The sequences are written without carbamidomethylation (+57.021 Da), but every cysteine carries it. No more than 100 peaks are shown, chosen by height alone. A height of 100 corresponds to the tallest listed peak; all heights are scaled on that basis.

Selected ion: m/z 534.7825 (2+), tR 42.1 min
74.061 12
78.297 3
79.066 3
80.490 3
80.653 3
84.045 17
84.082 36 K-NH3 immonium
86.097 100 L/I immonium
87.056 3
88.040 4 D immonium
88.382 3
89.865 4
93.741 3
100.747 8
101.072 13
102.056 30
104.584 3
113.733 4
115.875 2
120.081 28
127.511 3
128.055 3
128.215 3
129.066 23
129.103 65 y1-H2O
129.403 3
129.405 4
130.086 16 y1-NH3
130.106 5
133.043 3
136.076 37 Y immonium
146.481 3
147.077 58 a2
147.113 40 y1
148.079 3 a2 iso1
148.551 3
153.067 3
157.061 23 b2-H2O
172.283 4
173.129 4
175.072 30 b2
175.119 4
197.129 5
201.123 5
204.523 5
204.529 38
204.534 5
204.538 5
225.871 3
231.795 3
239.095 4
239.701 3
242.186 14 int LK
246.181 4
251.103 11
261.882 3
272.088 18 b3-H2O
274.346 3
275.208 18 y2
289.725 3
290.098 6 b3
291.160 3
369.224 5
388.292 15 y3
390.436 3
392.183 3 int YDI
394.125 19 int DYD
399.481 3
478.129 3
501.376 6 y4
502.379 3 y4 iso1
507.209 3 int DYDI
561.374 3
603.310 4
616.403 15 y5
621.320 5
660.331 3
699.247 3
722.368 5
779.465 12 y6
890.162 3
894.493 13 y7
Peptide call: SSDYDILKK (confidence 0.99)
Modifications: none
Calculated mass: 1067.5499 Da
Precursor mass error: +0.5 ppm
Intensity explained: 61%
Bond coverage: 7 of 8
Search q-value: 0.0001
Observed mass: 1067.550 Da
Residues the ladder does not order: none

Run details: The peptides come from proteins digested with trypsin. Which instrument? Q Exactive.